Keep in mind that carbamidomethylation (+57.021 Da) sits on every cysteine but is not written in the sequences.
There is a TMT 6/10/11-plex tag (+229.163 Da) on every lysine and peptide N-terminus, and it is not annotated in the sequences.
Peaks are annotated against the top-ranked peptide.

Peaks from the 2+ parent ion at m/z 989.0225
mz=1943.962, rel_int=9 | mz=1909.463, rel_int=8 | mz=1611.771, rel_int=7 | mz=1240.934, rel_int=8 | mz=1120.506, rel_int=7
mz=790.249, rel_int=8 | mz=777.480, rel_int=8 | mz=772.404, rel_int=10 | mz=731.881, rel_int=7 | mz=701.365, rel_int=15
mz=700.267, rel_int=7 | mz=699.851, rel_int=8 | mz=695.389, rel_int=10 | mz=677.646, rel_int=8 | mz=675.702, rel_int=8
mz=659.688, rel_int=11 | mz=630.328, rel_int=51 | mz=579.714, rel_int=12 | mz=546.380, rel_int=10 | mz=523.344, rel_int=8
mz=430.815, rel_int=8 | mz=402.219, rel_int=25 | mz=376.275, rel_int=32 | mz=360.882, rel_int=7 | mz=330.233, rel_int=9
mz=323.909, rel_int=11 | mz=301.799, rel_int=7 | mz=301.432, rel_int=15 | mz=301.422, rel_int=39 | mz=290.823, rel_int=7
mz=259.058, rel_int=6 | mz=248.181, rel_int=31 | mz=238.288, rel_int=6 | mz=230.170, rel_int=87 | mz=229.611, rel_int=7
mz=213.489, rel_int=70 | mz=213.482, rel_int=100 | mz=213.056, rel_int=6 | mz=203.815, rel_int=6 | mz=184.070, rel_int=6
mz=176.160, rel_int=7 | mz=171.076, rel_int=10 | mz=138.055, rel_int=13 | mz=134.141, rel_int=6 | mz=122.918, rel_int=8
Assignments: 230.170 (tag ion), 376.275 (y1), 402.219 (b2), 523.344 (y2), 630.328 (b4), 695.389 (y4), 701.365 (b5), 772.404 (b6)
Matches:
* GDLDAAGPNLEGDFK [0.99]
Modifications: only the fixed ones | Calculated mass: 1976.0257 Da | Precursor error: +2.4 ppm | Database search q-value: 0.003 | Order taken from the database: G1-D2, L3-D4, G7-E11, G12-D13

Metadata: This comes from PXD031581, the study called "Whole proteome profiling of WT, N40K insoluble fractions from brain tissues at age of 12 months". This one is from Mus musculus. Insoluble proteome of hippocampus from 12-month-old wild-type and N40K transgenic mice (splicing-related Alzheimer's disease model) was profiled to find protein changes in insoluble fractions. Samples were TMT-multiplexed and fractionated by basic pH reverse-phase chromatography before LC-MS/MS. Conditions of this sample: run type: fraction series; material: hippocampus; time: 12 months of age; extract: RIPA-insoluble fraction (8 M urea, 2% SDS); tmt mix: wild type and N40K transgenic; fraction: 28. The digestion used trypsin. The fragmentation method was HCD, and the measurements were made on Q Exactive HF.